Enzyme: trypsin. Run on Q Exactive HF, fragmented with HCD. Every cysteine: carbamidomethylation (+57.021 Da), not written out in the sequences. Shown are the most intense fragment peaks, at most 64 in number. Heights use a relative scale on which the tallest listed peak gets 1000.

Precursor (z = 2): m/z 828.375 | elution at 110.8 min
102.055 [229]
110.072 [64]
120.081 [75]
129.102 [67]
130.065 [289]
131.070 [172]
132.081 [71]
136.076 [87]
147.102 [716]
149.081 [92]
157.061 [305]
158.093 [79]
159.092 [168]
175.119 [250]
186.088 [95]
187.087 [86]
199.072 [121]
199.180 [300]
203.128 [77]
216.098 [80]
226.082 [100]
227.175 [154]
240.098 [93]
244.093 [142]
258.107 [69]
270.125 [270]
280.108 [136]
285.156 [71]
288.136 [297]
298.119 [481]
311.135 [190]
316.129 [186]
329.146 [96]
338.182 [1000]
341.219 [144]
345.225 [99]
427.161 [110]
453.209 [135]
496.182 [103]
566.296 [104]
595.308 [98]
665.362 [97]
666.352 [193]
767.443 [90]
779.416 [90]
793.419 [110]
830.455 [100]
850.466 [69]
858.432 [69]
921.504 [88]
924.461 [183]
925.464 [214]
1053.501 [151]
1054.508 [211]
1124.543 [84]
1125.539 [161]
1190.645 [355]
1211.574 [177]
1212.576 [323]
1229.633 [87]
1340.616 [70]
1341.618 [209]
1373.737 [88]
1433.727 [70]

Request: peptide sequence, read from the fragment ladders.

For precursor m/z 828.375 and charge 2+: neutral mass 1654.735 Da.

y series | from C-terminus | start H2O + H+ (19.018):
y1 175.119: +156.101 = R
y2 338.182: +163.063 = Y
y3 453.209: +115.027 = D
y4 566.296: +113.087 = L/I
y5 665.362: +99.066 = V
y6 793.419: +128.057 = Q
y7 924.461: +131.042 = M
y8 1053.501: +129.040 = E
y9 1124.543: +71.042 = A
y10 1211.574: +87.031 = S
y11 1340.616: +129.042 = E
Subtract the last y ion from the whole peptide (MH+): 315.13 = possibly E + W (order not shown)

Putting the steps together: <gap 315.13>ESAEMQVLDYR. This is not a full sequence. I and L are not distinguished.

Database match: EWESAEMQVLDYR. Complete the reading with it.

The gap of 315.13 is EW, calculated 315.122.
The peptide's calculated mass is 1654.730 Da.

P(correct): 99%
Assignments:
102.055	a1
136.076	imm Y
158.093	y1-NH3
159.092	imm W
175.119	y1
288.136	a2
298.119	b2-H2O
316.129	b2
338.182	y2
341.219	int(QVL)
427.161	b3-H2O
453.209	y3
566.296	y4
665.362	y5
793.419	y6
924.461	y7
925.464	y7 isotope
1053.501	y8
1124.543	y9
1211.574	y10
1340.616	y11